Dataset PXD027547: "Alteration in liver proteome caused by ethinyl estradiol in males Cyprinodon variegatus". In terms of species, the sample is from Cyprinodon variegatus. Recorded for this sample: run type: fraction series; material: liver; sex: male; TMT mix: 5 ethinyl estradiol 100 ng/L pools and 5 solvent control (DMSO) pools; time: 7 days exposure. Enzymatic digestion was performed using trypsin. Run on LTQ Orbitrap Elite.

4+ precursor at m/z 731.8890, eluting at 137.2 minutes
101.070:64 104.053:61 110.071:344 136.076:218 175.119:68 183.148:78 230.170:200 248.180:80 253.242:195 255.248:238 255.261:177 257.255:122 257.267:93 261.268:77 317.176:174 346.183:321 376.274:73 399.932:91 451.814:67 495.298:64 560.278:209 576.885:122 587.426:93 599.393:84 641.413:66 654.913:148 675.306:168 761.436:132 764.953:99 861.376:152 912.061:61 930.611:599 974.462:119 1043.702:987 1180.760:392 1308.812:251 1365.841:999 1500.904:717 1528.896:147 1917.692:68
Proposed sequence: (tmt)-K(tmt)PVFIHQGYMQYLWDVDGNR
How sure: high, 99%
Mods: a TMT 6/10/11-plex tag on the N-terminus and a TMT 6/10/11-plex tag on K1 | Calculated monoisotopic mass: 2923.5209 Da | Explained intensity: 76% | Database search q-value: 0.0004
Peak assignments: 1365.841 b8, 1043.702 b5, 1500.904 a9, 930.611 b4, 1180.760 b6, 110.071 H immonium, 346.183 y3, 1308.812 b7, 136.076 Y immonium, 560.278 y5, 230.170 cleaved tag, 675.306 y6, 861.376 y7, 654.913 b7++, 1528.896 b9, 974.462 y8, 764.953 b9++, 587.426 b1, 175.119 y1, 101.070 Q immonium, 104.053 M immonium